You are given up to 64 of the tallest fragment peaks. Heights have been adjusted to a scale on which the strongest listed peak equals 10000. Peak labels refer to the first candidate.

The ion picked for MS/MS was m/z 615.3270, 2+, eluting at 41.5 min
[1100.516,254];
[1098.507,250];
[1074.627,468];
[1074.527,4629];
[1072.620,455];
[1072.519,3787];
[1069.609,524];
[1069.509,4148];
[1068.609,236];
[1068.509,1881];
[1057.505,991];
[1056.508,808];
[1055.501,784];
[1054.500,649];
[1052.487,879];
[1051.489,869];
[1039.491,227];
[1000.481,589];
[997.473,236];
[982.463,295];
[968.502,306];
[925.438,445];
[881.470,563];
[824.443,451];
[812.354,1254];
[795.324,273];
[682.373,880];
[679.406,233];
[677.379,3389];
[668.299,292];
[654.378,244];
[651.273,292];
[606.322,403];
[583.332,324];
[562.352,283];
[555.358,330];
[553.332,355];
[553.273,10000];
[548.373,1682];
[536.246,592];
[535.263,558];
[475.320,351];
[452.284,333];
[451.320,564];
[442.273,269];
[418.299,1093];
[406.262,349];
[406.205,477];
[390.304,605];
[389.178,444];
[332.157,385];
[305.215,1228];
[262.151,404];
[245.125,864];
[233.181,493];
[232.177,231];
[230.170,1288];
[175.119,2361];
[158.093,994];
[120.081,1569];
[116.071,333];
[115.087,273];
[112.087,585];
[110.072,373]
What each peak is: 175.119 [y1 +R], 262.151 [y2 +S], 406.205 [y4 +GS], 553.273 [y5 +F], 668.299 [y6 +D], 812.354 [y8 +GS], 418.299 [b1 +(tmtpro)-L], 475.320 [b2 +G], 562.352 [b3 +S], 677.379 [b4 +D], 824.443 [b5 +F], 881.470 [b6 +G], 968.502 [b7 +S], 158.093 [y1-17], 245.125 [y2-17], 332.157 [y3-17], 389.178 [y4-17], 535.263 [y5-18], 536.246 [y5-17], 651.273 [y6-17], 795.324 [y8-17], 390.304 [a1], 606.322 [precursor-18^2], 112.087 [immonium R-17], 120.081 [immonium F], 305.215 [whole tag]
Peptide call: (tmtpro)-LGSDFGSSR
Posterior probability: 99%
Modifications: a TMTpro tag on the N-terminus; Molecular formula: C46[13C]7H85N13[15N]2O18; Calculated monoisotopic mass: 1228.6373 Da; Error: +1.8 ppm; Intensity explained: 48%; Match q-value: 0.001; From protein: Interferon regulatory factor 2-binding protein 2 (IRF2BP2, Q7Z5L9); Order taken from the database: none

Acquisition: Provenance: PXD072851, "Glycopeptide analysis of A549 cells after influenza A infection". Cells lysed in strong lysis buffer, trypsin digestion, TMT labelling, glycopeptide enrichment with phenylboronic acid beads (glyco proteome), off-line pre-fractionation, nano-LC-MS/MS on Orbitrap (Q Exactive Plus / Exploris 480). Sample conditions: organism: Homo sapiens; influenza A virus; strain: A549; material: cells; fraction: F14. The proteins underwent trypsin digestion. Ions fragmented via HCD.